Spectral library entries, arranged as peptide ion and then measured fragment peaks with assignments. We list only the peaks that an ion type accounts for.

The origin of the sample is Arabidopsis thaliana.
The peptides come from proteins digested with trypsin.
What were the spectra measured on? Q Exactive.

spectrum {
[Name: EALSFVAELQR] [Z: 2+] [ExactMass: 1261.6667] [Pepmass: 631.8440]
(120.082;35) (imm(F))
(173.094;29) (a2)
(173.129;5) (int(LS-CO))
(175.120;16) (y1)
(183.078;20) (b2-H2O)
(183.114;5) (int(LS-H2O))
(201.088;51) (b2)
(201.124;11) (int(LS))
(207.114;11) (int(SF-CO))
(235.109;10) (int(SF))
(296.162;11) (b3-H2O)
(300.157;9) (int(VAE))
(303.178;4) (y2)
(314.171;4) (b3)
(383.192;18) (b4-H2O)
(416.265;19) (y3)
(545.306;22) (y4)
(616.344;100) (y5)
(715.414;79) (y6)
(862.482;59) (y7)
(949.514;93) (y8)
(1062.595;21) (y9)
}
ID confidence: 0.99

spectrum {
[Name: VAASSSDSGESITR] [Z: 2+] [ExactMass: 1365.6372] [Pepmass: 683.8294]
(143.119;55) (a2)
(171.114;100) (b2)
(175.119;33) (y1)
(242.151;34) (b3)
(476.284;16) (y4)
(662.346;29) (y6)
(749.382;76) (y7)
(864.407;39) (y8)
(951.441;64) (y9)
(1038.477;70) (y10)
(1125.514;85) (y11)
(1196.537;50) (y12)
}
ID confidence: 0.99